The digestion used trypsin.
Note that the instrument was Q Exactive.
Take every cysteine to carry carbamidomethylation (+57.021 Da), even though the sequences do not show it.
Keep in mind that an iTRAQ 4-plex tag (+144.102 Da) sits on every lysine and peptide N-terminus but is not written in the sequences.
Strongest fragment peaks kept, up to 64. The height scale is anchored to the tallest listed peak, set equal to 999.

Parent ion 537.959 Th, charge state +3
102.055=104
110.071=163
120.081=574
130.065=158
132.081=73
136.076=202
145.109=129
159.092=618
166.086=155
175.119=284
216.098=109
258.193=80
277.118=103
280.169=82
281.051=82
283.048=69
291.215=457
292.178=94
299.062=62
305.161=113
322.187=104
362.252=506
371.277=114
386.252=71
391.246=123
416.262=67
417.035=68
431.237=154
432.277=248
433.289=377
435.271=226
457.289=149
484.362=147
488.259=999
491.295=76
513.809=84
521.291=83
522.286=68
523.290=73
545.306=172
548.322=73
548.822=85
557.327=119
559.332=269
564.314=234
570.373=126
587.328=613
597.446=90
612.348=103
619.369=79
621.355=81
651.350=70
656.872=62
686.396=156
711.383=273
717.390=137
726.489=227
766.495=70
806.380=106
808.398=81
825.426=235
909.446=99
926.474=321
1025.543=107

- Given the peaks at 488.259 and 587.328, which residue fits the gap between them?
  Gap: 99.069 | Match: valine (V) | Residue mass: 99.068

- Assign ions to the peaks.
  102.055 = Imm-E, 120.081 = Imm-F, 145.109 = tag ion, 175.119 = y1+, 305.161 = y2-NH3+, 322.187 = y2+, 431.237 = b3+, 435.271 = y3+, 488.259 = b4+, 559.332 = a5+, 564.314 = y4+, 587.328 = b5+, 686.396 = b6+, 711.383 = y5+, 808.398 = y6-NH3+, 825.426 = y6+, 909.446 = y7-NH3+, 926.474 = y7+, 1025.543 = y8+

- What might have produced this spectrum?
  GTQGVVTNFEIFR
ID confidence: near certain
Lower-ranked matches: none found